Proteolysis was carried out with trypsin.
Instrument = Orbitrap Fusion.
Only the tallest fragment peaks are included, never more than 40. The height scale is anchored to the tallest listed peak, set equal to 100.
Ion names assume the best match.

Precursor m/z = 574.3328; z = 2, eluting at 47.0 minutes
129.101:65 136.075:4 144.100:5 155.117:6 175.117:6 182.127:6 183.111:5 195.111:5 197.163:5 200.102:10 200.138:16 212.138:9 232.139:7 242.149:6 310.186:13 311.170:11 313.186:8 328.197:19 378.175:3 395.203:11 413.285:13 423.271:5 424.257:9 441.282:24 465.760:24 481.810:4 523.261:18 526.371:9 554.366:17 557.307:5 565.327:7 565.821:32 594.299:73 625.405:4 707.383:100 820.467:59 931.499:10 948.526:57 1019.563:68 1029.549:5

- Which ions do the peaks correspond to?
  136.075 [imm. Y], 175.117 [y1], 182.127 [b2-H2O], 183.111 [b2-NH3], 200.102 [internal-AQ], 200.138 [b2], 232.139 [y2], 242.149 [internal-QI], 310.186 [b3-H2O], 311.170 [b3-NH3], 313.186 [internal-AQI], 328.197 [b3], 378.175 [y3-NH3], 395.203 [y3], 413.285 [a4], 423.271 [b4-H2O], 424.257 [b4-NH3], 441.282 [b4], 523.261 [y4], 526.371 [a5], 554.366 [b5], 565.327 [p-H2O++], 565.821 [p-NH3++], 594.299 [y5], 625.405 [b6], 707.383 [y6], 820.467 [y7], 931.499 [y8-NH3], 948.526 [y8], 1019.563 [y9]

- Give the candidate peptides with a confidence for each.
  KAQIIAQYGR
ID confidence: 0.99
Other contenders: none

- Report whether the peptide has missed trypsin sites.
  Count: 1. Location: after K1.

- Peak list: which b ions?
  b2, b3, b4, b5 and b6.